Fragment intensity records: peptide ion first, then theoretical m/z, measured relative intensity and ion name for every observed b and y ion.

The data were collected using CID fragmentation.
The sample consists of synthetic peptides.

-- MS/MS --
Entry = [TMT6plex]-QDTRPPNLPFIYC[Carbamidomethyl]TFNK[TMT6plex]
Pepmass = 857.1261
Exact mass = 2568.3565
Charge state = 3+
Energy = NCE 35
Mass,abundance,assignment
358.229,6,b(1)
365.706,1,b(4)^2
376.276,38,y(1)
473.256,47,b(2)
490.319,12,y(2)
519.780,4,b(7)^2
574.303,2,b(3)
576.322,7,b(8)^2
624.849,5,b(9)^2
637.387,11,y(3)
661.344,3,y(8)^2
698.383,19,b(10)^2
709.871,3,y(9)^2
730.405,8,b(4)
738.435,16,y(4)
754.925,24,b(11)^2
823.434,5,y(11)^2
827.457,13,b(5)
836.456,48,b(12)^2
871.961,2,y(12)^2
898.465,12,y(5)
916.472,10,b(13)^2
920.487,13,y(13)^2
966.996,8,b(14)^2
998.537,3,y(14)^2
1038.553,3,b(7)
1040.530,19,b(15)^2
1049.061,100,y(15)^2
1061.529,20,y(6)
1097.551,6,b(16)^2
1106.575,18,y(16)^2
1151.637,5,b(8)
1174.613,6,y(7)
1321.681,3,y(8)
1395.758,2,b(10)
1418.734,8,y(9)
1508.842,2,b(11)
1839.967,3,y(13)

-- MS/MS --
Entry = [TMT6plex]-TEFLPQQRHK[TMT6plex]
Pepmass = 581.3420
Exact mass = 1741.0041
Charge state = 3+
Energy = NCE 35
Mass,abundance,assignment
257.171,7,y(2)^2
331.218,13,b(1)
335.222,7,y(3)^2
376.276,100,y(1)
460.260,40,b(2)
463.280,7,y(5)^2
511.806,53,y(6)^2
513.335,80,y(2)
568.349,40,y(7)^2
607.329,53,b(3)
615.346,67,b(8)^2
641.883,47,y(8)^2
669.436,20,y(3)
683.875,27,b(9)^2
706.404,33,y(9)^2
720.413,93,b(4)
945.524,13,b(6)
1022.606,20,y(6)
1073.583,7,b(7)

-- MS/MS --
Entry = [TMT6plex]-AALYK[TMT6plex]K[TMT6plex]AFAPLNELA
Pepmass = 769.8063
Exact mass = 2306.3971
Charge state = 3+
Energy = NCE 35
Mass,abundance,assignment
656.361,19,y(6)
681.957,19,b(6)^2
717.476,31,b(7)^2
727.398,6,y(7)
791.010,81,b(8)^2
826.529,100,b(9)^2
912.045,6,y(12)^2
931.597,31,b(11)^2
988.619,19,b(12)^2
1004.106,6,y(14)^2
1053.140,62,b(13)^2

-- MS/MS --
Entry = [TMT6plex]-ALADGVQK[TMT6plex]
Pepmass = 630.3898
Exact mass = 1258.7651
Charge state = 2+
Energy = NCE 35
Mass,abundance,assignment
301.207,15,b(1)
330.716,2,y(4)^2
376.276,20,y(1)
388.229,1,y(5)^2
414.291,14,b(2)
423.748,1,y(6)^2
485.328,14,b(3)
504.334,17,y(2)
600.355,100,b(4)
603.403,6,y(3)
657.377,5,b(5)
660.424,94,y(4)
756.445,46,b(6)
775.451,18,y(5)
846.488,13,y(6)
884.504,11,b(7)
959.572,17,y(7)

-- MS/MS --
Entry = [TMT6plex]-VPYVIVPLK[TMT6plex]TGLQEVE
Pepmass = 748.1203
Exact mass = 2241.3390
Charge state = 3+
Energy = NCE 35
Mass,abundance,assignment
247.129,4,y(2)
504.230,7,y(4)
589.355,7,b(3)
617.314,21,y(5)
623.366,29,y(9)^2
671.893,50,y(10)^2
674.336,39,y(6)
688.423,21,b(4)
721.427,14,y(11)^2
734.489,89,b(9)^2
775.383,18,y(7)
785.013,43,b(10)^2
801.507,29,b(5)
813.523,29,b(11)^2
870.065,100,b(12)^2
900.576,46,b(6)
934.095,29,b(13)^2
998.616,93,b(14)^2
1048.150,7,b(15)^2
1342.778,11,y(10)

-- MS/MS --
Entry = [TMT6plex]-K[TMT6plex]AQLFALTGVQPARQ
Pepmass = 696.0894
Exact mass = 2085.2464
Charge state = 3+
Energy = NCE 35
Mass,abundance,assignment
294.218,2,b(1)^2
303.178,1,y(2)
329.736,5,b(2)^2
393.766,30,b(3)^2
428.735,2,y(8)^2
450.308,23,b(4)^2
471.267,25,y(4)
523.842,39,b(5)^2
559.360,100,b(6)^2
587.428,7,b(1)
594.330,6,y(11)^2
599.326,14,y(5)
615.902,62,b(7)^2
650.872,7,y(12)^2
658.465,9,b(2)
666.426,40,b(8)^2
714.902,2,y(13)^2
744.471,19,b(10)^2
755.416,35,y(7)
786.524,5,b(3)
808.500,34,b(11)^2
856.464,42,y(8)
857.027,22,b(12)^2
892.545,4,b(13)^2
899.608,5,b(4)
969.548,23,y(9)
970.596,20,b(14)^2
1040.585,15,y(10)
1046.676,3,b(5)
1117.713,4,b(6)
1187.653,7,y(11)
1230.797,2,b(7)
1300.737,3,y(12)

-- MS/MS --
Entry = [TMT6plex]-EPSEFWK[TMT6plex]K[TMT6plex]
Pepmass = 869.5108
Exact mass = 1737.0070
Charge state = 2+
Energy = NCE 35
Mass,abundance,assignment
359.213,18,b(1)
376.276,6,y(1)
533.844,7,y(4)^2
543.298,3,b(3)
598.366,2,y(5)^2
641.882,2,y(6)^2
672.340,11,b(4)
681.877,11,b(7)^2
690.408,100,y(7)^2
733.534,10,y(2)
819.409,7,b(5)
919.613,8,y(3)
1005.488,5,b(6)
1066.681,13,y(4)
1195.724,2,y(5)
1282.756,2,y(6)
1362.746,6,b(7)
1379.809,45,y(7)

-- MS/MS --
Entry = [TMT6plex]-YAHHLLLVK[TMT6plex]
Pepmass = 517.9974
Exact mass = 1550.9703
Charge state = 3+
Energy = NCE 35
Mass,abundance,assignment
369.698,100,b(4)^2
376.276,31,y(1)
407.802,1,y(5)^2
426.240,88,b(5)^2
464.271,3,b(2)
475.344,54,y(2)
476.331,30,y(6)^2
482.782,68,b(6)^2
539.324,42,b(7)^2
588.428,71,y(3)
601.330,40,b(3)
701.512,71,y(4)
738.388,7,b(4)
814.596,15,y(5)

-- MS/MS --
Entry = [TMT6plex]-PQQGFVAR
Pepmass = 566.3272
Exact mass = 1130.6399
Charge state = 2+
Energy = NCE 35
Mass,abundance,assignment
175.119,23,y(1)
246.156,5,y(2)
246.650,2,y(4)^2
327.223,2,b(1)
339.190,1,y(6)^2
345.224,7,y(3)
403.219,2,y(7)^2
455.282,25,b(2)
492.293,10,y(4)
549.314,46,y(5)
583.340,22,b(3)
640.362,57,b(4)
677.373,25,y(6)
787.430,98,b(5)
805.432,15,y(7)
886.498,97,b(6)
957.536,100,b(7)

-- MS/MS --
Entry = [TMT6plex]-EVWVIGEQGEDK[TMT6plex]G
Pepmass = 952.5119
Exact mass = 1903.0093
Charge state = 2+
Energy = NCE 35
Mass,abundance,assignment
359.213,32,b(1)
431.727,3,y(6)^2
433.297,62,y(2)
458.281,36,b(2)
548.324,16,y(3)
630.835,2,y(10)^2
644.361,67,b(3)
677.367,13,y(4)
723.875,5,y(11)^2
734.388,30,y(5)
743.429,98,b(4)
773.409,6,y(12)^2
856.513,73,b(5)
862.447,27,y(6)
913.534,29,b(6)
914.996,27,b(12)^2
991.489,14,y(7)
1042.577,25,b(7)
1048.511,100,y(8)
1161.595,73,y(9)
1170.636,17,b(8)
1227.657,5,b(9)
1260.663,35,y(10)
1356.700,10,b(10)
1446.743,35,y(11)
1471.727,33,b(11)
1545.811,14,y(12)

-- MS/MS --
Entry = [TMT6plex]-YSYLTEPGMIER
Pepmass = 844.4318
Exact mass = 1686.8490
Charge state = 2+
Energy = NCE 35
Mass,abundance,assignment
393.234,9,b(1)
417.246,1,y(3)
480.266,11,b(2)
548.286,1,y(4)
605.308,2,y(5)
643.329,19,b(3)
702.360,100,y(6)
756.413,21,b(4)
831.403,4,y(7)
857.461,13,b(5)
932.451,18,y(8)
986.503,63,b(6)
1045.535,14,y(9)
1140.578,4,b(8)
1208.598,9,y(10)
1271.618,4,b(9)
1295.630,21,y(11)
1384.702,3,b(10)
1513.745,8,b(11)

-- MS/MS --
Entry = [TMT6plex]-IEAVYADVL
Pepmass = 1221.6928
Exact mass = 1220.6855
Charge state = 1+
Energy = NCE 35
Mass,abundance,assignment
472.297,9,b(2)
543.334,15,b(3)
642.402,30,b(4)
805.466,29,b(5)
876.503,26,b(6)
991.530,100,b(7)
1090.598,86,b(8)